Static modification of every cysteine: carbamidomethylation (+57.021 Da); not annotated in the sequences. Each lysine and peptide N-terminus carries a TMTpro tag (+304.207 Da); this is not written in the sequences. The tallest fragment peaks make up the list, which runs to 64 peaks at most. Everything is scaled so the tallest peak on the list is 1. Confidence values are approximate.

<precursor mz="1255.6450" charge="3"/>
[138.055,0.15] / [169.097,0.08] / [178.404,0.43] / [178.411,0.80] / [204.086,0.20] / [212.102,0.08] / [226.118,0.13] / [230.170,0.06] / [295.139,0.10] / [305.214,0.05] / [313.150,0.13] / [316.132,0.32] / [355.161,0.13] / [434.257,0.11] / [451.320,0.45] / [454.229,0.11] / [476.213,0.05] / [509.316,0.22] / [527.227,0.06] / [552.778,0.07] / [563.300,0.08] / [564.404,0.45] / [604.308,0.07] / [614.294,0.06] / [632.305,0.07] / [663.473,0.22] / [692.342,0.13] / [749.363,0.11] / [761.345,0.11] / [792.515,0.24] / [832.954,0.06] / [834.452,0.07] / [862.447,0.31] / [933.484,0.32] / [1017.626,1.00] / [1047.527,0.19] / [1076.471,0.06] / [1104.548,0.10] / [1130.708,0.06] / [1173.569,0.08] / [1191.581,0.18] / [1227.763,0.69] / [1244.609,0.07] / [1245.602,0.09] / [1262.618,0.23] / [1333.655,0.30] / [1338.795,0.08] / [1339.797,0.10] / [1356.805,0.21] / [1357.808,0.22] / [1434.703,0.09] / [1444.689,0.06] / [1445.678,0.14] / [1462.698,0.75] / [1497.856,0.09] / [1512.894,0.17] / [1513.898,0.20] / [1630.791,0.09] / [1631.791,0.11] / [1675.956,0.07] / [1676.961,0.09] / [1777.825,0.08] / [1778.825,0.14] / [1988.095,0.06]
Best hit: EEEGLANGSAAEPAM(+15.99)PNTYGVEPLPQEVLK
Est. probability: 99%
Modified residues: oxidation on M15 | Elemental formula: C152[13C]14H264N36[15N]4O56S | Error: +0.5 ppm | Matched intensity: 82% | Bond coverage: 24 of 29 | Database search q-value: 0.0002 | Protein match: DNA replication licensing factor MCM2 (MCM2, P49736) | Protein positions: 692-721 | Measured neutral mass: 3763.913 Da | Order not shown by the fragments: P13-A14, P16-T18, G20-V21, P25-Q26
Interpreted peaks:
mz,ion
169.10,internal PA
212.10,internal PN
226.12,internal PQ
295.14,internal PNT-H2O
305.21,whole tag
313.15,internal PNT
316.13,internal PAM(+15.99)
355.16,internal PQE
434.26,b1
451.32,y1
454.23,internal PQEV
476.21,internal PNTY
509.32,y6^2+
527.23,internal PAM(+15.99)PN
563.30,b2
564.40,y2
632.31,internal PNTYGV
663.47,y3
692.34,b3
749.36,b4
792.52,y4
834.45,a5
862.45,b5
933.48,b6
1017.63,y6
1047.53,b7
1104.55,b8
1130.71,y7
1173.57,b9-H2O
1191.58,b9
1227.76,y8
1244.61,b10-H2O
1245.60,b10-NH3
1262.62,b10
1333.66,b11
1338.80,y9-H2O
1339.80,y9-H2O isotope
1356.81,y9
1357.81,y9 isotope
1434.70,a12
1444.69,b12-H2O
1445.68,b12-NH3
1462.70,b12
1512.89,y11
1513.90,y11 isotope
1630.79,b14
1631.79,b14 isotope
1675.96,y12
1676.96,y12 isotope
1777.83,b15
1778.83,b15 isotope
1988.10,y15

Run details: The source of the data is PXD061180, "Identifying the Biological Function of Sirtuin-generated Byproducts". The material is from Homo sapiens. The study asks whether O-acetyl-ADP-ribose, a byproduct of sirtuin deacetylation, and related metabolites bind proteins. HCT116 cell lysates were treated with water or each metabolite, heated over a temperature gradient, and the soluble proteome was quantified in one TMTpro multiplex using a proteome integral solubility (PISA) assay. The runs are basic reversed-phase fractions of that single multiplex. Conditions of this sample: strain: HCT116; material: cell lysate; extract: soluble fraction after 48-58 °C heat gradient; multiplexed treatments: water control, O-acetyl-ADP-ribose, ADP-ribose, nicotinamide, NAD, AMP (1 mM each). Proteins were cut into peptides with trypsin. The instrument in this experiment was Orbitrap Fusion Lumos; ions were fragmented by HCD.